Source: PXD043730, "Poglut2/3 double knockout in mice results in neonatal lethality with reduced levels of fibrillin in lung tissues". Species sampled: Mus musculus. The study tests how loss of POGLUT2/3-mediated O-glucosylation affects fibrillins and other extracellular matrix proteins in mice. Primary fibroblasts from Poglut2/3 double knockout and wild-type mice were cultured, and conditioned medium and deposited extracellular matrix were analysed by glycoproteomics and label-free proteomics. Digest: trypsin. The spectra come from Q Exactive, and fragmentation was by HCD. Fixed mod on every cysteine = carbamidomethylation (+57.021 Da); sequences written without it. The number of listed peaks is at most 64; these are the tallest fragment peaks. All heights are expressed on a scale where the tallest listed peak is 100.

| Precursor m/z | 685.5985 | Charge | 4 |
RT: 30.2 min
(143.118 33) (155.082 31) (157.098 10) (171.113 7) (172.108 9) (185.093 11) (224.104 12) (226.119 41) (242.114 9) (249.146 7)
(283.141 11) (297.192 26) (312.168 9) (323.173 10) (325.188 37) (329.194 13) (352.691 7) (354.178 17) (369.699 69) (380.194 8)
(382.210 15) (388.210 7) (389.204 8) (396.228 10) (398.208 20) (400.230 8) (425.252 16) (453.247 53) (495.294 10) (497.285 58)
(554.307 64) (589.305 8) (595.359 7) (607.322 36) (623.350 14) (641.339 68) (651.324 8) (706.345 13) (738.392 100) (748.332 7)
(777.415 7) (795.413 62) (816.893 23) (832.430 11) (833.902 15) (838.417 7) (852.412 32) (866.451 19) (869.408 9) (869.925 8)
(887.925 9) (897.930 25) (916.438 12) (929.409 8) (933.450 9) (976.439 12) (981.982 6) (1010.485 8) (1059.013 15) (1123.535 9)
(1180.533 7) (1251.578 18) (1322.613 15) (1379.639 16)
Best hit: GIPGAVGAPGPAGASGDRGEAGAAGPSGPAGPR - 99%
Modifications: none; Precursor mass error: +6.0 ppm; Protein match: Collagen alpha-2(I) chain (Col1a2, Q01149); Species: Mus musculus; Observed mass: 2738.365 Da
Peak assignments: y3 at 329.194, y4 at 400.230, y5 at 497.285, y5++ at 249.146, y6 at 554.307, y7 at 641.339, y8 at 738.392, y8++ at 369.699, y9 at 795.413, y9++ at 398.208, y10 at 866.451, y19++ at 833.902, y21++ at 897.930, y22++ at 933.450, y23++ at 981.982, y24++ at 1010.485, y25++ at 1059.013, y25+++ at 706.345, b2 at 171.113, b4 at 325.188, b5 at 396.228, b6 at 495.294, b8 at 623.350, y3-NH3 at 312.168, y9-H2O++ at 389.204, a2 at 143.118, a4 at 297.192, a8 at 595.359, int. PG at 155.082, int. VG at 157.098, int. PS at 185.093, int. GPS-H2O at 224.104, int. PGA at 226.119, int. GPS at 242.114, int. GAPG at 283.141, int. APGP at 323.173, int. PGPAG at 380.194, int. PGAVG at 382.210, int. PGAVGA at 453.247